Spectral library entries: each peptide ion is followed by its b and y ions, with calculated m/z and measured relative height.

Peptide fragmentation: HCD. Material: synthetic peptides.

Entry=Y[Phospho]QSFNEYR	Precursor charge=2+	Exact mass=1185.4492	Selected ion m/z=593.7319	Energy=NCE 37
# mass	rel. int.	ion
175.12	21	y1+
338.18	42	y2+
372.10	15	b2+
459.13	3	b3+
467.22	12	y3+
581.27	28	y4+
728.34	28	y5+
815.37	100	y6+
943.43	3	y7+

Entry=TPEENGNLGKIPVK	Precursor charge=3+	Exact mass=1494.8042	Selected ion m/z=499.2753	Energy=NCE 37
# mass	rel. int.	ion
147.11	43	y1+
199.11	35	b2+
246.18	12	y2+
321.22	3	y6++
328.15	6	b3+
343.23	100	y3+
377.76	3	y7++
456.32	24	y4+
457.19	5	b4+
520.32	4	y10++
571.24	4	b5+
577.30	2	b11++
584.41	4	y5+
584.84	3	y11++
628.26	6	b6+
641.43	34	y6+
649.36	4	y12++
697.89	2	y13++
754.52	8	y7+
868.56	2	y8+
912.41	2	b9+
925.58	3	y9+
1039.63	2	y10+

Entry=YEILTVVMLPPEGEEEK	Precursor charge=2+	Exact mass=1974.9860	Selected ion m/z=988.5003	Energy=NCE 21
# mass	rel. int.	ion
293.11	6	b2+
406.20	6	b3+
620.33	5	b5+
719.40	7	b6+
818.47	6	b7+
914.41	100	y8+
949.51	10	b8+
1027.49	13	y9+
1062.59	10	b9+
1158.53	18	y10+
1257.60	32	y11+
1356.67	5	y12+
1457.72	8	y13+

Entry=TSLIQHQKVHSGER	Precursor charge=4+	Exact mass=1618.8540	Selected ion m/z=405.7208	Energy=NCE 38
# mass	rel. int.	ion
175.12	47	y1+
189.09	21	b2+
293.14	32	y5++
302.17	3	b3+
304.16	4	y2+
342.67	5	y6++
359.86	12	y9+++
361.18	28	y3+
406.72	8	y7++
440.24	7	y11+++
448.22	100	y4+
470.75	7	y8++
477.93	2	y12+++
539.28	41	y9++
585.27	96	y5+
603.31	6	y10++
630.35	3	b11++
659.85	6	y11++
684.34	52	y6+
812.44	49	y7+
940.50	34	y8+
1077.55	8	y9+

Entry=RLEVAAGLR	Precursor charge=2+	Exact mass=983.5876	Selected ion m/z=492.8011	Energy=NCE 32
# mass	rel. int.	ion
175.12	100	y1+
270.19	5	b2+
285.17	1	b5++
288.20	3	y2+
320.69	7	b6++
345.22	4	y3+
349.20	4	b7++
399.24	33	b3+
416.26	8	y4+
487.30	20	y5+
498.30	11	b4+
569.34	24	b5+
586.37	39	y6+
640.38	24	b6+
697.40	77	b7+
715.41	40	y7+
810.48	40	b8+
828.49	56	y8+

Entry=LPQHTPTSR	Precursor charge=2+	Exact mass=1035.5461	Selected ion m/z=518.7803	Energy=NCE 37
# mass	rel. int.	ion
175.12	10	y1+
211.14	11	b2+
339.20	6	b3+
349.68	29	y6++
413.71	5	y7++
460.25	73	y4+
462.24	65	y8++
476.26	2	b4+
561.30	65	y5+
577.31	3	b5+
698.36	100	y6+
826.42	44	y7+
923.47	14	y8+

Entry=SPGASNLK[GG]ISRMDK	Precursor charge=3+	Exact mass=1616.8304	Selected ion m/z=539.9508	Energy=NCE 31
# mass	rel. int.	ion
147.11	9	y1+
185.09	14	b2+
242.11	6	b3+
262.14	3	y2+
313.15	3	b4+
375.20	1	y6++
393.18	2	y3+
400.18	1	b5+
496.27	4	y7++
549.28	3	y4+
552.81	4	y8++
609.83	5	y9++
627.31	2	b7+
636.31	14	y5+
653.35	23	y10++
678.86	1	b12++
688.87	19	y11++
717.38	100	y12++
736.37	3	b13++
749.40	17	y6+
765.91	12	y13++
991.54	6	y7+

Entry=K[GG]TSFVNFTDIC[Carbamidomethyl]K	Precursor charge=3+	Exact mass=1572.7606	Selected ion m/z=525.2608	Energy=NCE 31
# mass	rel. int.	ion
147.11	11	y1+
307.14	55	y2+
318.65	2	y5++
344.19	8	b2+
392.19	5	y6++
396.21	4	b6++
420.23	27	y3+
431.22	13	b3+
469.74	5	b7++
535.25	75	y4+
578.29	100	b4+
634.32	2	b10++
636.30	93	y5+
677.36	53	b5+
783.37	42	y6+
791.40	48	b6+
897.41	33	y7+
938.47	4	b7+
996.48	2	y8+

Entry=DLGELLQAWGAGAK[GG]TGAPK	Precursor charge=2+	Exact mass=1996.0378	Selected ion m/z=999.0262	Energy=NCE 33
# mass	rel. int.	ion
147.11	7	y1+
229.12	22	b2+
244.17	33	y2+
286.14	17	b3+
415.18	53	b4+
473.27	21	y5+
528.27	37	b5+
641.35	26	b6+
715.41	15	y6+
735.40	6	y14++
769.41	8	b7+
786.45	8	y7+
840.45	22	b8+
843.47	33	y8+
971.53	100	y10+
1083.55	7	b10+
1157.61	92	y11+
1228.64	67	y12+
1356.70	39	y13+

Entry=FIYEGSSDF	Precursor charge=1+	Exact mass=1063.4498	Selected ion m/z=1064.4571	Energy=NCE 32
# mass	rel. int.	ion
166.09	12	y1+
261.16	100	b2+
281.11	21	y2+
368.15	9	y3+
424.22	27	b3+
455.18	4	y4+
512.20	5	y5+
553.27	8	b4+
610.29	2	b5+
641.24	6	y6+
804.30	5	y7+

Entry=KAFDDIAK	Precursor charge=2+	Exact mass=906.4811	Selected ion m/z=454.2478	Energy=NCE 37
# mass	rel. int.	ion
147.11	84	y1+
200.14	27	b2+
218.15	100	y2+
331.23	36	y3+
347.21	9	b3+
446.26	27	y4+
462.23	16	b4+
561.29	18	y5+
577.26	40	b5+
690.35	11	b6+
708.36	40	y6+
761.38	4	b7+
779.39	51	y7+